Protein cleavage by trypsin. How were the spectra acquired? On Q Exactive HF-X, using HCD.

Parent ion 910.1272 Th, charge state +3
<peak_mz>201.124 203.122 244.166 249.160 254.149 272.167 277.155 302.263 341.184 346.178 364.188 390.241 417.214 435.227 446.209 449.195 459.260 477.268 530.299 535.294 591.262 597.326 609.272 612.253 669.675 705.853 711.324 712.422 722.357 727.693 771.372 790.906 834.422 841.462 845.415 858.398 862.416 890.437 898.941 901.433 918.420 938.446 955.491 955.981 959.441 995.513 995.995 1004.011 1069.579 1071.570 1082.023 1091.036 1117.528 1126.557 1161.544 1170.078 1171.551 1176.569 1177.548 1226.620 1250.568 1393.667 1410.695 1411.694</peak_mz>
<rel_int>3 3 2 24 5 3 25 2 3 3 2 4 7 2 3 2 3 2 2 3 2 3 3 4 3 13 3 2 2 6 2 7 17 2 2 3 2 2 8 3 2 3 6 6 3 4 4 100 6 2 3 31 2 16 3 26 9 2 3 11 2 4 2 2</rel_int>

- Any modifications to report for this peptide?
  Yes. Mods: propionamide on C6.

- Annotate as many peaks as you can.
  - y2 +PR, 272.167
- y6, 712.422
- y7 +E, 841.462
- y9 +VE, 1069.579
- y9 2+, 535.294
- y12 +PED, 1410.695
- y12 2+, 705.853
- y14 2+ +GI, 790.906
- y15 2+ +S, 834.422
- y16 2+ +E, 898.941
- y17 2+ +L, 955.491
- y18 2+ +P, 1004.011
- y19 2+ +C(pam), 1091.036
- y20 2+ +A, 1126.557
- y21 2+ +S, 1170.078
- y22 2+ +L, 1226.620
- b2 +LY, 277.155
- b3 +L, 390.241
- b4 +S, 477.268
- b6 +AC(pam), 722.357
- y12-NH3, 1393.667
- y16-NH3 2+, 890.437
- y18-NH3 2+, 995.513
- y19-H2O 2+, 1082.023
- y20-H2O 2+, 1117.528
- y21-NH3 2+, 1161.544
- b4-H2O, 459.260
- b5-H2O, 530.299
- a2, 249.160
- int. LS, 201.124
- int. YLS-H2O, 346.178
- int. YLS, 364.188
- int. YLSA, 435.227
- int. LSAC(pam), 446.209
- int. PLESGI, 597.326
- y12 M+1, 1411.694

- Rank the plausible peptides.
  LYLSAC(pam)PLESGIPEDVEEGRLNPR 90%

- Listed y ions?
  y2, y6, y7, y9, y12, y14, y15, y16, y17, y18, y19, y20, y21 and y22.